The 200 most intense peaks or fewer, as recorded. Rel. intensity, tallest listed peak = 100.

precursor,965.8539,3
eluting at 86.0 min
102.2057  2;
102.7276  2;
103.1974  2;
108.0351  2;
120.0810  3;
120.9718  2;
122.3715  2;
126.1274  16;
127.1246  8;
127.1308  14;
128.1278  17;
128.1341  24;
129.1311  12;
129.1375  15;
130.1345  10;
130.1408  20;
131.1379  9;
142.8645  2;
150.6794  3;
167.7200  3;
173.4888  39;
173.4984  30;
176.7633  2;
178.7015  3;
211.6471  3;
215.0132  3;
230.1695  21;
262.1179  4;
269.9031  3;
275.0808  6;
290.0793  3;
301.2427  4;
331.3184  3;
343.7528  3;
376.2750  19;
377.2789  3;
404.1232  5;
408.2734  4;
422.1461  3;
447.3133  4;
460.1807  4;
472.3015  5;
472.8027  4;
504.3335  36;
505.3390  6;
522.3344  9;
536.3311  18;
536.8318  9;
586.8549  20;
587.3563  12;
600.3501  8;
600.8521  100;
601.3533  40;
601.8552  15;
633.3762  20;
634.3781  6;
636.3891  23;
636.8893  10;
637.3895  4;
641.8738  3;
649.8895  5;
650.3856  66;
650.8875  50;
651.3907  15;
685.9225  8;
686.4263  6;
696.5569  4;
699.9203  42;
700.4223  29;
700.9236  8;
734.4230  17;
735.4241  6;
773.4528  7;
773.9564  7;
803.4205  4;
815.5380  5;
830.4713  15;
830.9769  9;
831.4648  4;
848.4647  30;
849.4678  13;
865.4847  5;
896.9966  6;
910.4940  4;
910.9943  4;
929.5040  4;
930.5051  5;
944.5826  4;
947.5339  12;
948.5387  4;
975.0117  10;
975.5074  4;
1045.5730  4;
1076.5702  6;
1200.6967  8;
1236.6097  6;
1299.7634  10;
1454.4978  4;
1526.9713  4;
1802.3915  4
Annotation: 376.2750 = y1 +K(tmt); 447.3133 = y2 +A; 504.3335 = y3 +G; 633.3762 = y4 +E; 734.4230 = y5 +T; 848.4647 = y6 +N; 947.5339 = y7 +V; 1076.5702 = y8 +E; 1236.6097 = y9 +C(cam); 343.7528 = b2(2+) +(tmt)-VK(tmt); 815.5380 = b3 +E; 408.2734 = b3(2+); 472.3015 = b4(2+) +Q; 536.3311 = b5(2+) +Q; 1200.6967 = b6 +E; 600.8521 = b6(2+); 1299.7634 = b7 +V; 650.3856 = b7(2+); 699.9203 = b8(2+) +V; 773.4528 = b9(2+) +F; 830.4713 = b10(2+) +N; 910.4940 = b11(2+) +C(cam); 975.0117 = b12(2+) +E; 930.5051 = y7-NH3; 641.8738 = b7-NH3(2+); 301.2427 = a1; 262.1179 = FN internal; 275.0808 = NC(cam) internal; 290.0793 = C(cam)E internal; 404.1232 = NC(cam)E internal; 422.1461 = FNC(cam) internal; 120.0810 = imm F; 230.1695 = whole tag; 126.1274 = reporter ion; 127.1246 = reporter ion; 127.1308 = reporter ion; 128.1278 = reporter ion; 128.1341 = reporter ion; 129.1311 = reporter ion; 129.1375 = reporter ion; 130.1345 = reporter ion; 130.1408 = reporter ion; 131.1379 = reporter ion; 377.2789 = y1 iso1; 472.8027 = b4(2+) iso1; 505.3390 = y3 iso1; 536.8318 = b5(2+) iso1; 601.3533 = b6(2+) iso1; 601.8552 = b6(2+) iso2; 634.3781 = y4 iso1; 650.8875 = b7(2+) iso1; 651.3907 = b7(2+) iso2; 700.4223 = b8(2+) iso1; 700.9236 = b8(2+) iso2; 735.4241 = y5 iso1; 773.9564 = b9(2+) iso1; 830.9769 = b10(2+) iso1; 849.4678 = y6 iso1; 910.9943 = b11(2+) iso1; 948.5387 = y7 iso1; 975.5074 = b12(2+) iso1
Putative peptide: (tmt)-VK(tmt)EQQEVVFNC(cam)EVNTEGAK(tmt) (99%)
Elemental formula: C117[13C]12H210N29[15N]3O40S | Monoisotopic mass: 2894.5416 Da | Precursor mass error: -0.6 ppm | Bond coverage: 17 of 18 | Residues whose order the peaks leave open: V1-K2

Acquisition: Species sampled: Sus scrofa domesticus. Recorded for this sample: strain: Large White; material: myocardial tissue. Enzyme: trypsin. Which instrument and fragmentation? Orbitrap Fusion and HCD.